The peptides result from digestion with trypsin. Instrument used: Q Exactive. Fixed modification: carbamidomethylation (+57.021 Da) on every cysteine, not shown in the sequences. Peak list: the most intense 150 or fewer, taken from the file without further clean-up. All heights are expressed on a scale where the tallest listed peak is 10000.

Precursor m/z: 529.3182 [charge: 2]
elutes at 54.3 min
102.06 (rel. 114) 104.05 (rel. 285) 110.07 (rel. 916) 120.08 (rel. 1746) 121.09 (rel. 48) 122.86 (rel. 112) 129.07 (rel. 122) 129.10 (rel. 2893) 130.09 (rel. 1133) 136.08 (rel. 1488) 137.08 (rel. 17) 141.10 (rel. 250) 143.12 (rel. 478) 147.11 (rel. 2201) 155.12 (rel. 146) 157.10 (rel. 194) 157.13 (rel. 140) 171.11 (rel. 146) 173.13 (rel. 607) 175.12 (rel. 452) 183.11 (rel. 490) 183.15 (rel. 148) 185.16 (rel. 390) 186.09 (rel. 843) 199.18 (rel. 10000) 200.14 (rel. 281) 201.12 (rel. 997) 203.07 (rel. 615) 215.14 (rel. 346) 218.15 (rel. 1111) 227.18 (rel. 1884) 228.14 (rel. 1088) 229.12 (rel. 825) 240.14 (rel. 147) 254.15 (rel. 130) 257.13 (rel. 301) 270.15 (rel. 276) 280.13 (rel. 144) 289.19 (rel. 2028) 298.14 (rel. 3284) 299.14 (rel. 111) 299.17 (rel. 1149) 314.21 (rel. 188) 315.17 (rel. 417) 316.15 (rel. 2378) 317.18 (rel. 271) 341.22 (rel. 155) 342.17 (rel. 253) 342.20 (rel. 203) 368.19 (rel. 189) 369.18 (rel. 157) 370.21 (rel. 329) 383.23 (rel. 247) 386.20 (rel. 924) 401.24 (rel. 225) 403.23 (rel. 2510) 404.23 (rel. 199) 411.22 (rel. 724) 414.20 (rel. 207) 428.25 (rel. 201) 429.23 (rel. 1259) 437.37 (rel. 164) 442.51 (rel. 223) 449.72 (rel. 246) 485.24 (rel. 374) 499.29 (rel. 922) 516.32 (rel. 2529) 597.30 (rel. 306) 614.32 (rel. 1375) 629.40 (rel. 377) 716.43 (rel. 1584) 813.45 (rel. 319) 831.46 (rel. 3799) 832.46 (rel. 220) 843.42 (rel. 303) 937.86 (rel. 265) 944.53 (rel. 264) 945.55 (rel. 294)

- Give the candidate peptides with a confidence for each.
  LLDSILNAAK
Confidence: 99%

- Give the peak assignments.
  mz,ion
147.11,y_1+ +K
218.15,y_2+ +A
289.19,y_3+ +A
403.23,y_4+ +N
516.32,y_5+ +L
629.40,y_6+ +I
716.43,y_7+ +S
831.46,y_8+ +D
227.18,b_2+ +LL
342.20,b_3+ +D
429.23,b_4+ +S
129.10,y_1-H2O+
130.09,y_1-NH3+
200.14,y_2-H2O+
201.12,y_2-NH3+
386.20,y_4-NH3+
499.29,y_5-NH3+
813.45,y_8-H2O+
411.22,b_4-H2O+
199.18,a_2+
314.21,a_3+
401.24,a_4+
186.09,int(NA)
203.07,int(DS)
228.14,int(LN)
229.12,int(LD)
257.13,int(NAA)
298.14,int(LDS-H2O)
299.17,int(LNA)
316.15,int(LDS)
341.22,int(ILN)
370.21,int(LNAA)
428.25,int(SILN)
299.14,int(LDS-H2O) isotope
404.23,y_4+ isotope
832.46,y_8+ isotope

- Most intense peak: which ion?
  m/z 199.18 is due to a_2+, that is, the first 2 residues (LL), charge 1+, minus CO.

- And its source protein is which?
  Flavodoxin-like domain-containing protein (FUT82_13170, A0A0B7GRI6, Treponema phagedenis), residues 16 to 25.